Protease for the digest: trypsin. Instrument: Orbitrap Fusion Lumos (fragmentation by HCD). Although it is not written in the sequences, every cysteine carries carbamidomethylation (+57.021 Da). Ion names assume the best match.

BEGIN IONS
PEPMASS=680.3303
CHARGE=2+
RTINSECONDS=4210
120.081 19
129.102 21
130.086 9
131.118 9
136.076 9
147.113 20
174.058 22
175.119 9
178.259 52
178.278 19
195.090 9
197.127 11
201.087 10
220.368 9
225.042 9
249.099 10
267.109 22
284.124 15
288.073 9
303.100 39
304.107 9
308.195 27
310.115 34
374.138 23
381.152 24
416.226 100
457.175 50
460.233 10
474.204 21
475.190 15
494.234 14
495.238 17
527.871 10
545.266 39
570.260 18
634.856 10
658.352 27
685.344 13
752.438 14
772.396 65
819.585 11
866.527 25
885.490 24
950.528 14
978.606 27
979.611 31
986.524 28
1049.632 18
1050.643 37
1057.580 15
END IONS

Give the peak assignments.
175.119 (y1), 416.226 (y4), 545.266 (y5), 658.352 (y6), 772.396 (y7), 885.490 (y8), 986.524 (y9), 1057.580 (y10), 174.058 (b1), 303.100 (b2), 374.138 (b3), 475.190 (b4), 457.175 (b4-H2O), 570.260 (b5-H2O), 201.087 (int(EA))

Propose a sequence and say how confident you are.
1) [Acetyl]-MEATLNLEPSGR: 99%

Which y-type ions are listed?
y1, y4, y5, y6, y7, y8, y9 and y10.

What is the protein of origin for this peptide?
Acyl-coenzyme A thioesterase 1 (Acot1, O55137), residues 1 to 12.